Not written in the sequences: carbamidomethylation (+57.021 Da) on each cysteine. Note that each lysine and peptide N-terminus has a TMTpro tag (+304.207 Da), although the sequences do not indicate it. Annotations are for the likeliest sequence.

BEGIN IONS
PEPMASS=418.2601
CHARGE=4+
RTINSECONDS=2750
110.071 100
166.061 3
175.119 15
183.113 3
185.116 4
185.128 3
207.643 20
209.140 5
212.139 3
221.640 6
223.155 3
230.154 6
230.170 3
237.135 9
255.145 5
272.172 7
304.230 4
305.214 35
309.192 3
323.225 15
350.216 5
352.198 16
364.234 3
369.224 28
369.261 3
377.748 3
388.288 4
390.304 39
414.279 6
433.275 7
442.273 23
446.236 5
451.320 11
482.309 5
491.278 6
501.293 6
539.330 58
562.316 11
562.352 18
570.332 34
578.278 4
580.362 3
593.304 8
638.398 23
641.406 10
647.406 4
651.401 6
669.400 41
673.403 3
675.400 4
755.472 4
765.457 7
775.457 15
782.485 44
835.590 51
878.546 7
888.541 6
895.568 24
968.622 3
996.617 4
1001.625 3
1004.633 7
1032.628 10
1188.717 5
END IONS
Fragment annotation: 175.119: y1+ +R, 272.172: y2+ +P, 369.224: y3+ +P, 185.116: y3++, 482.309: y4+ +L, 539.330: y5+ +G, 638.398: y6+ +V, 775.457: y7+ +H, 888.541: y8+ +L, 1001.625: y9+ +L, 442.273: b1+ +H, 221.640: b1++, 570.332: b2+ +Q, 669.400: b3+ +V, 782.485: b4+ +L, 895.568: b5+ +L, 1032.628: b6+ +H, 1188.717: b8+ +VG, 651.401: b9++ +L, 255.145: y2-NH3+, 352.198: y3-NH3+, 765.457: b4-NH3+, 878.546: b5-NH3+, 414.279: a1+, 641.406: a3+, 1004.633: a6+, 209.140: internal HV-CO, 237.135: internal HV, 364.234: internal LLH, 110.071: immonium H, 305.214: tag ion
Potential peptides:
- HQVLLHVGLPPR: 0.99
PTMs: only the fixed ones
Elemental formula: C71[13C]7H129N21[15N]2O17
Theoretical neutral mass: 1669.0112 Da
Mass error: +0.0 ppm
Intensity explained: 68%
Backbone bonds with an ion: 11 of 11
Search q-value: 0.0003
Protein's organism: Rattus norvegicus
Residues the ladder does not order: none

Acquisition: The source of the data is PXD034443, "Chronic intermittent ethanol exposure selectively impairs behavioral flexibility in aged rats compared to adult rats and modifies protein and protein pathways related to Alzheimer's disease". Derived from Rattus norvegicus. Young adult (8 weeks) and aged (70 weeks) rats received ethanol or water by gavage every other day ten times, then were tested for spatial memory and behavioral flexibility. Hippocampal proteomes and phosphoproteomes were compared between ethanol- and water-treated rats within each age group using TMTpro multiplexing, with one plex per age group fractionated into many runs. Sample details: material: hippocampus; time: young adult (8 weeks old at start); tmt mix: ethanol gavage and water gavage rats; fraction: 15. The protein sample was treated with trypsin for digestion. Data were collected on Q Exactive HF.